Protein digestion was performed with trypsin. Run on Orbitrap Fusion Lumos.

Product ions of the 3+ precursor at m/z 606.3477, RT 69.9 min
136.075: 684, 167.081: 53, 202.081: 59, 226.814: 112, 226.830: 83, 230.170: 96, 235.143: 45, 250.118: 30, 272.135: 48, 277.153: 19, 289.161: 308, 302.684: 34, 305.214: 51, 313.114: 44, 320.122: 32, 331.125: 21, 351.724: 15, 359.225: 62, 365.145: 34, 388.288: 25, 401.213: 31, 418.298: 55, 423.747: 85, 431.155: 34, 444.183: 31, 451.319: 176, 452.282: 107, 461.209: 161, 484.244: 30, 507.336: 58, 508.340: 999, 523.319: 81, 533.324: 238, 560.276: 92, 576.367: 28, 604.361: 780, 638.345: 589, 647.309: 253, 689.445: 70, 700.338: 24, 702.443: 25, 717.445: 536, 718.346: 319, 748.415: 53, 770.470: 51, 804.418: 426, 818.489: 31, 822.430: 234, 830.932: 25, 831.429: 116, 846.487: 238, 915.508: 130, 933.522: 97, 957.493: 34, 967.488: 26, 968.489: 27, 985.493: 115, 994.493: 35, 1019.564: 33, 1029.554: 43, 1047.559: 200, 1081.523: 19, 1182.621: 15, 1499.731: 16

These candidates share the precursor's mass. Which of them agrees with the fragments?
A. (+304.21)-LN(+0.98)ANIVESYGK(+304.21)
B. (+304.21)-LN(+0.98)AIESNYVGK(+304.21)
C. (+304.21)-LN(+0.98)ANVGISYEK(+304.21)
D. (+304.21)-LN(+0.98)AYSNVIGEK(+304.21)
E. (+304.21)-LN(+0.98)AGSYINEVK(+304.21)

Selected: B, (+304.21)-LN(+0.98)AIESNYVGK(+304.21). Number of matched b and y ions: 5 for A, 10 for B, 4 for C, 5 for D and 5 for E.

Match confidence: 99%
Identified fragments: 136.08 Y immonium | 202.08 internal-SN | 305.21 whole tag | 313.11 internal-ESN-H2O | 331.13 internal-ESN | 365.15 internal-SNY | 418.30 b1 | 451.32 y1 | 508.34 y2 | 533.32 b2 | 576.37 a3 | 604.36 b3 | 689.45 a4 | 717.45 b4 | 770.47 y4 | 818.49 a5 | 846.49 b5 | 915.51 b6-H2O | 933.52 b6 | 1019.56 a7 | 1029.55 b7-H2O | 1047.56 b7